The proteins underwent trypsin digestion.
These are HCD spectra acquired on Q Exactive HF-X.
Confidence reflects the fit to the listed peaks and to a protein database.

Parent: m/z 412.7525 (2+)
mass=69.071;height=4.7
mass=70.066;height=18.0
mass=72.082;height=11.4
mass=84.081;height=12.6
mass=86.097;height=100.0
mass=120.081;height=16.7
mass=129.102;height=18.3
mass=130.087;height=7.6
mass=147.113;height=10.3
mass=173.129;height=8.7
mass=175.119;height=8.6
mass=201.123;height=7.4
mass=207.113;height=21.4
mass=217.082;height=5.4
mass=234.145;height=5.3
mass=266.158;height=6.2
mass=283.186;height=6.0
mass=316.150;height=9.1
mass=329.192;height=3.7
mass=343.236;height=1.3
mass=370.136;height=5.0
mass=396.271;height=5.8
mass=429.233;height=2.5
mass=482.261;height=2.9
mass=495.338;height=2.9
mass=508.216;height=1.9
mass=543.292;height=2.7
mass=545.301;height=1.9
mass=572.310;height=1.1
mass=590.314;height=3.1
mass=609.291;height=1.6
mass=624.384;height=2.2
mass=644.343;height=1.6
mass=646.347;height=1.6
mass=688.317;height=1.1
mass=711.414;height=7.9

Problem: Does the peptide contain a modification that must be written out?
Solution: Yes, report a heavy SILAC label on K7.

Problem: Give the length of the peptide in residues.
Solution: It has 7 residues.

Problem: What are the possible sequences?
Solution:
#1 ISEVLQK[Label:13C(6)15N(2)] (99%)

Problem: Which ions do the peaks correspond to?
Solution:
72.082 imm(V)
86.097 imm(L/I)
173.129 a(2)
201.123 b(2)
217.082 int. SE
266.158 y(2)-NH3
283.186 y(2)
316.150 int. SEV
396.271 y(3)
429.233 b(4)
495.338 y(4)
624.384 y(5)
711.414 y(6)

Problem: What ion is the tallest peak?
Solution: That peak, m/z 86.097, is imm(L/I): the immonium ion of leucine or isoleucine.

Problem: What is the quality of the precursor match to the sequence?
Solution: A theoretical m/z of 412.7520 puts the error at +1.2 ppm.